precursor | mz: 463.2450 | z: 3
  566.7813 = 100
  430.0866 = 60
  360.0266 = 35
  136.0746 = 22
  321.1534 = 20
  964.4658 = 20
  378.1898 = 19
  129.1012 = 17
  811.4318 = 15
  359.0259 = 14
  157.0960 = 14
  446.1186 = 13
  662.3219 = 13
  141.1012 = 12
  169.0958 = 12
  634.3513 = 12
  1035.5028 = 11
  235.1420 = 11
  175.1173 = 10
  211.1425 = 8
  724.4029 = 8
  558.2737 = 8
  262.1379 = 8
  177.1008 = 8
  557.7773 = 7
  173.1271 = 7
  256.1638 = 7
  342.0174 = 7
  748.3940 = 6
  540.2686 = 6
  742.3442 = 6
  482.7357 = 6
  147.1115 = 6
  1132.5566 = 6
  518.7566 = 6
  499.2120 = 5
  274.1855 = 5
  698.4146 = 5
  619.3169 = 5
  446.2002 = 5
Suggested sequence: VGVPASENPFKDK - 0.99
Precursor error: -0.8 ppm; Explained intensity: 49%; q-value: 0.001; Protein match: Guanine nucleotide-binding protein G(I)/G(S)/G(O) subunit gamma-7 (GNG7, O60262); Position in protein: 50-62; Taxon: Homo sapiens; Peptide ends: one end was not made by the enzyme; Order taken from the database: V1-G2, S6-E7, P9-K11
Annotated peaks: 147.1115 y1 +K, 262.1379 y2 +D, 634.3513 y5 +PFK, 748.3940 y6 +N, 964.4658 y8 +SE, 482.7357 y8^2, 1035.5028 y9 +A, 1132.5566 y10 +P, 566.7813 y10^2, 378.1898 y10^3, 157.0960 b2 +VG, 256.1638 b3 +V, 557.7773 y10-18^2, 558.2737 y10-17^2, 129.1012 a2, 141.1012 internal-PA-28, 169.0958 internal-PA, 499.2120 internal-PASEN

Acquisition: This one is from Homo sapiens. Proteolytic enzyme: trypsin. Instrument: Orbitrap Fusion Lumos (fragmentation by HCD).